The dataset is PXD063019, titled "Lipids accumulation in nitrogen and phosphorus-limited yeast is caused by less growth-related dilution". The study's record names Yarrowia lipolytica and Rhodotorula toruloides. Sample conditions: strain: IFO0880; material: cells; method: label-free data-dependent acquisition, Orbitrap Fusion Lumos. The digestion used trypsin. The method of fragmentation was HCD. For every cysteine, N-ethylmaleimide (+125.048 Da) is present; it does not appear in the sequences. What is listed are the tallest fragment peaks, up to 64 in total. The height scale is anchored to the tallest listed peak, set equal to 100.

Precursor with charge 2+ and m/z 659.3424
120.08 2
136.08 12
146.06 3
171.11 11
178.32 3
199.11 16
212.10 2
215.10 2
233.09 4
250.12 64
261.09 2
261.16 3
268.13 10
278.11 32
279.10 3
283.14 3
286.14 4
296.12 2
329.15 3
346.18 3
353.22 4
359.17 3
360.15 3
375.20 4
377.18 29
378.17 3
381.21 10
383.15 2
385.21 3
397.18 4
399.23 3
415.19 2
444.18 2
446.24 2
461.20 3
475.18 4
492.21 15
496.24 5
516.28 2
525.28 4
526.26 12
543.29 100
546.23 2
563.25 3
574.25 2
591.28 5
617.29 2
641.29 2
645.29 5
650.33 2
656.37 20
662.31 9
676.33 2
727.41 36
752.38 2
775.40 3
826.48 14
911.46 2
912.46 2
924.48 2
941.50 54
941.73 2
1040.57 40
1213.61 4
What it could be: {"NYVDVAIPANNK": "99%"}
Modifications: none; Elemental formula: C58H92N16O19; Calculated monoisotopic mass: 1316.6725 Da; Error: -1.7 ppm; Matched intensity: 83%; Backbone bonds with an ion: 9 of 11; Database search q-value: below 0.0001; Observed mass: 1316.670 Da; Termini: one end was not made by the enzyme; Residues whose order the peaks leave open: N1-Y2, N11-K12
Interpreted peaks: 136.08: imm(Y); 171.11: int. VA; 215.10: int. VD; 250.12: a2; 261.09: b2-NH3; 261.16: y2; 278.11: b2; 283.14: int. PAN; 286.14: int. DVA; 353.22: int. AIPA; 359.17: b3-H2O; 360.15: b3-NH3; 375.20: y3; 377.18: b3; 378.17: int. YVD; 385.21: int. VDVA; 397.18: int. PANN; 446.24: y4; 475.18: b4-NH3; 492.21: b4; 526.26: y5-NH3; 543.29: y5; 574.25: b5-NH3; 591.28: b5; 645.29: b6-NH3; 650.33: precursor-H2O^2; 656.37: y6; 662.31: b6; 727.41: y7; 775.40: b7; 826.48: y8; 924.48: y9-NH3; 941.50: y9; 1040.57: y10